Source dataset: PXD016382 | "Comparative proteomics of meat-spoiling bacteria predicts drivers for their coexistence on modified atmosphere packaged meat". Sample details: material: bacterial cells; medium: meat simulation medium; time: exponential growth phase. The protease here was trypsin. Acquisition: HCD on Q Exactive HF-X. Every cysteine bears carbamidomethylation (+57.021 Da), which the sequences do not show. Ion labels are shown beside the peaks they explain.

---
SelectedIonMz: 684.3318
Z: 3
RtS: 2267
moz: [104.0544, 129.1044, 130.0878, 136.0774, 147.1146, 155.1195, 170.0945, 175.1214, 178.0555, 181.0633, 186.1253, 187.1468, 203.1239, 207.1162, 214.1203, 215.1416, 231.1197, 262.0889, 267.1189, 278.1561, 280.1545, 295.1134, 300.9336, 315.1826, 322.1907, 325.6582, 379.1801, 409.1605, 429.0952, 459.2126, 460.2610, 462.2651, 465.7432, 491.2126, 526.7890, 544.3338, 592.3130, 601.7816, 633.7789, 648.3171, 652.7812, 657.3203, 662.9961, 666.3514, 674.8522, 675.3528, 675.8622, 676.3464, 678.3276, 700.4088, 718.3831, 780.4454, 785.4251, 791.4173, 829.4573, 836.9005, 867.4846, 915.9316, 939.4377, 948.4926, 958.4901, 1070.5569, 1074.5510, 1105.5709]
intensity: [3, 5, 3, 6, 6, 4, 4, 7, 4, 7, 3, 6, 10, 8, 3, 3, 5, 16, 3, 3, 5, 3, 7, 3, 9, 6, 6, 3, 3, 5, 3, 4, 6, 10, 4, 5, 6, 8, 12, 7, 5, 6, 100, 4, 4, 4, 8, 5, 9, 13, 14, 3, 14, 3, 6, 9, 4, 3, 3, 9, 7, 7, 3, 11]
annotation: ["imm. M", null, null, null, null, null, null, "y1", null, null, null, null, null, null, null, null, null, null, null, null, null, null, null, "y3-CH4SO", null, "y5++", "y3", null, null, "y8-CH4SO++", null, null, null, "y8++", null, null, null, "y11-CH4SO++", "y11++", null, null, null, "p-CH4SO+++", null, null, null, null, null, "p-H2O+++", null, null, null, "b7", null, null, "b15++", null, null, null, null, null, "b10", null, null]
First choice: RIEGITDLGDESDRDGM[Oxidation]R, probability 0.90
Mods: oxidation on M17 | Formula: C80H135N27O34S | Calculated monoisotopic mass: 2049.9385 Da | Error: +17.1 ppm | Matched intensity: 42% | Source protein: DNA gyrase subunit A (gyrA, A0AAW9K1X2) | Position in protein: 285-302 | Protein's organism: Carnobacterium maltaromaticum